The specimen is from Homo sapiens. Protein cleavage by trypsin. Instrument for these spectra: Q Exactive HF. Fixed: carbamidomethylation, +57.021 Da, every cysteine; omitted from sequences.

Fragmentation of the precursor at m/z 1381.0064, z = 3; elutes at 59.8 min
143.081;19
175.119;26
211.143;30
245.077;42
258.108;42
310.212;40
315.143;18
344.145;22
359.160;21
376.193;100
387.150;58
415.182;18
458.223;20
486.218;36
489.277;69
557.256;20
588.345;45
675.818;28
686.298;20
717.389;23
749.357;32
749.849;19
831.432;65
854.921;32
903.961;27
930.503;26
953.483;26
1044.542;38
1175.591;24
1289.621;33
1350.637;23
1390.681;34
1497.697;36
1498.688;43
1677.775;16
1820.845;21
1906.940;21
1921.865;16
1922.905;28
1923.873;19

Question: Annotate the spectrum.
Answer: [(175.119, "y1 +R"), (376.193, "y3 +SN"), (489.277, "y4 +I"), (588.345, "y5 +V"), (717.389, "y6 +E"), (831.432, "y7 +N"), (930.503, "y8 +V"), (1044.542, "y9 +N"), (1175.591, "y10 +M"), (1289.621, "y11 +N"), (1390.681, "y12 +T"), (1820.845, "y17"), (143.081, "b2 +AA"), (258.108, "b3 +D"), (387.150, "b4 +E"), (486.218, "b5 +V"), (557.256, "b6 +A"), (686.298, "b7 +E"), (1350.637, "b13"), (675.818, "b13 2+"), (1497.697, "b14 +F"), (749.357, "b14 2+"), (903.961, "b17 2+ +PLV"), (953.483, "b18 2+ +V"), (458.223, "a5"), (211.143, "PL internal"), (245.077, "DE internal"), (310.212, "PLV internal"), (315.143, "WQ internal"), (344.145, "DEV internal"), (415.182, "ADEV internal"), (1498.688, "b14 M+1")]

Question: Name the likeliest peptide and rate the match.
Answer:
1. AADEVAEGKLNDHFPLVVWQTGSGTQTNMNVNEVISNR (high)

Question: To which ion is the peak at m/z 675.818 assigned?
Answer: For m/z 675.818, the assignment is b13 2+: the first 13 residues (AADEVAEGKLNDH), charge 2+.